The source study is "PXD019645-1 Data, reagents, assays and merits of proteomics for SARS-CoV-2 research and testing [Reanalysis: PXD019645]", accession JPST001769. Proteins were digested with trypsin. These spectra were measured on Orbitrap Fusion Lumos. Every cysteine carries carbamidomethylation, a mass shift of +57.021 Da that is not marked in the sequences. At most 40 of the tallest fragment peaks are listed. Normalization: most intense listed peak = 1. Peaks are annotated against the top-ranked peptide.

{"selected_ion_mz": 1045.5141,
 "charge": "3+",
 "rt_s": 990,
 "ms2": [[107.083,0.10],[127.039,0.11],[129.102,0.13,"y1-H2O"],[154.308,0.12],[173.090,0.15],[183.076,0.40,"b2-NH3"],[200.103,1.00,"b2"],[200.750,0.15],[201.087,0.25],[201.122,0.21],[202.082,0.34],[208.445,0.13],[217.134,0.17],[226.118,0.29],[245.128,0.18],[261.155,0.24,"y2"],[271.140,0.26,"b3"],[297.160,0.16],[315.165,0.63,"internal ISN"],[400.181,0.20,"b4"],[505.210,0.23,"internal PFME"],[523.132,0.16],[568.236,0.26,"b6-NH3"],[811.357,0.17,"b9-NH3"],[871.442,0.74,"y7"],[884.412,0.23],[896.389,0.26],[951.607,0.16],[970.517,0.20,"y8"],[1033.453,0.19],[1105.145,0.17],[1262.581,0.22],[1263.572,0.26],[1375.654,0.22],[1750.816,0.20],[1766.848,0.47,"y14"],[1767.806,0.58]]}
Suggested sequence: AQAEANATAISNLLPFMEYEVHTQLMNK
Match confidence: very likely, 90%
PTMs: none; Formula: C137H216N36O44S2; Share of listed intensity explained: 50%; Backbone bonds with an ion: 7 of 27; Order not fixed by the main ion series: A1-Q2, A5-L14, P15-E20, H22-M26, N27-K28